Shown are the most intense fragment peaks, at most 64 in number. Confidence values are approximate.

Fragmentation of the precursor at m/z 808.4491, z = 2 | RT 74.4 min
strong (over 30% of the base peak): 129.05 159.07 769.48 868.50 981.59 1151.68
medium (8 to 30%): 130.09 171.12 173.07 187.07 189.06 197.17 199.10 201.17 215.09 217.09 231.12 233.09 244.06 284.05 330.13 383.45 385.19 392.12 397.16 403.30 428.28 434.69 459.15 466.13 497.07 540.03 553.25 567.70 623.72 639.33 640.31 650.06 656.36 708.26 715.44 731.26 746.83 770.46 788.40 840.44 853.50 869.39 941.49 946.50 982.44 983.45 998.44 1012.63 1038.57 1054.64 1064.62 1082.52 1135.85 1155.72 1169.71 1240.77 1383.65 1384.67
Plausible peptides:
1) LDVRGDIVLTSVDTL 99%
Mods: none | Elemental formula: C70H122N18O25 | Calculated monoisotopic mass: 1614.8829 Da | Matched intensity: 37% | Cleavages seen: 7 of 14 | Observed mass: 1614.884 Da | Specificity: one end was not made by the enzyme | Stretches of unproven order: L1-D6, V12-D13, T14-L15
Explained peaks: 201.17 [a2]; 233.09 [y2]; 330.13 [y3-H2O]; 639.33 [b6-NH3]; 656.36 [b6]; 769.48 [b7]; 770.46 [b7 iso1]; 868.50 [b8]; 869.39 [b8 iso1]; 981.59 [b9]; 982.44 [b9 iso1]; 1064.62 [b10-H2O]; 1082.52 [b10]; 1151.68 [b11-H2O]; 1169.71 [b11]; 1383.65 [b13]

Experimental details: Proteins were cut into peptides with trypsin. MS2 fragmentation method: HCD. Fragment tolerance: 0.5 m/z.